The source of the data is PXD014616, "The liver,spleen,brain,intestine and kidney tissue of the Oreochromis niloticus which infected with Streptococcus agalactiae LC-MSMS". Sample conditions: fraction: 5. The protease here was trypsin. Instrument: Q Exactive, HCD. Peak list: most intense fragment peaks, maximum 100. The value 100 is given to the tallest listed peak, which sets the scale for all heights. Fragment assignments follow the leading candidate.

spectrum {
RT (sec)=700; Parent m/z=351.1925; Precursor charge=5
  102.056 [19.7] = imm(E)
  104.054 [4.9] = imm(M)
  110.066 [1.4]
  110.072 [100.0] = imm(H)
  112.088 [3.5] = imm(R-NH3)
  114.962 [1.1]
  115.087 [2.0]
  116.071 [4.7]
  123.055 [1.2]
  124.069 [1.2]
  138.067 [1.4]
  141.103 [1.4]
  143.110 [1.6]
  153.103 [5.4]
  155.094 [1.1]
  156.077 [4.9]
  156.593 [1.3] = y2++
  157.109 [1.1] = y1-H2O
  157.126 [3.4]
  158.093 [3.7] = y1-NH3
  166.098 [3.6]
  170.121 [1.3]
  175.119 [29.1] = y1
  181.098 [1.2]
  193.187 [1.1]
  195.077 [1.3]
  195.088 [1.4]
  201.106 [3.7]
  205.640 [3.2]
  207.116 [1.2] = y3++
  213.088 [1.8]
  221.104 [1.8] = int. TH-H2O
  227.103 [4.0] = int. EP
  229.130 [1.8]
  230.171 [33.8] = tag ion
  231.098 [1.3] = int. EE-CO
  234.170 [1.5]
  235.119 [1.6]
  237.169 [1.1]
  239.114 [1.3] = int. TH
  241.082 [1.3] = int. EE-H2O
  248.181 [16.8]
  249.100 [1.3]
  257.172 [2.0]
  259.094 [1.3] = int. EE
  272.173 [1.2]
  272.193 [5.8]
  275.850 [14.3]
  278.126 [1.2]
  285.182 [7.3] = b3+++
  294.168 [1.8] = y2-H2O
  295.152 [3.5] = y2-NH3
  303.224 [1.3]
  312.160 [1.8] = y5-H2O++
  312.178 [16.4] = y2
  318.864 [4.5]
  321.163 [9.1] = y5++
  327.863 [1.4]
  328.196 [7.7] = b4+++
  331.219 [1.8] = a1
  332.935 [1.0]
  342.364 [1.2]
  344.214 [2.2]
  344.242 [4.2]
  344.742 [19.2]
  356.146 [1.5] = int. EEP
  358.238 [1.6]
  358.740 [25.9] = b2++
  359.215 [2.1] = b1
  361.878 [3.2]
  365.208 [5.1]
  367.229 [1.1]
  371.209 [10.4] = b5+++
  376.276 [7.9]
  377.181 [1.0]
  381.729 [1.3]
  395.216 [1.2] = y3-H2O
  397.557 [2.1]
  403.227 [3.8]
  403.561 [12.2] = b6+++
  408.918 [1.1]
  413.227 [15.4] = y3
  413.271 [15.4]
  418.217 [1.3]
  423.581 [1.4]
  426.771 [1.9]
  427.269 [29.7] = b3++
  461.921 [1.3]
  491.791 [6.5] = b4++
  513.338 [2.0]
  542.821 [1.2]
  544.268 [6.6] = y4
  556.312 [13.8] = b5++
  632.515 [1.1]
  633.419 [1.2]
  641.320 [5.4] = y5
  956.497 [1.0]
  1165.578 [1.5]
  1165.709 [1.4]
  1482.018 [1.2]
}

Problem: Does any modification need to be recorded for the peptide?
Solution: Yes, as follows: a TMT 6/10/11-plex tag on the N-terminus and a TMT 6/10/11-plex tag on K2.

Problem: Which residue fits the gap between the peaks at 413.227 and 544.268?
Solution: The gap comes to 131.041. The residue that fits is methionine (M), residue mass 131.040.

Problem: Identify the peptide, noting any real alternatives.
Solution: [+229.1629]-EK[+229.1629]HEEPMTHR
ID confidence: very strong
Other contenders: none close

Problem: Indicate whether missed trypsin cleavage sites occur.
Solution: The enzyme failed to cut after K2, giving a count of 1.

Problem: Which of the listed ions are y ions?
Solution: y1, y2, y3, y4 and y5.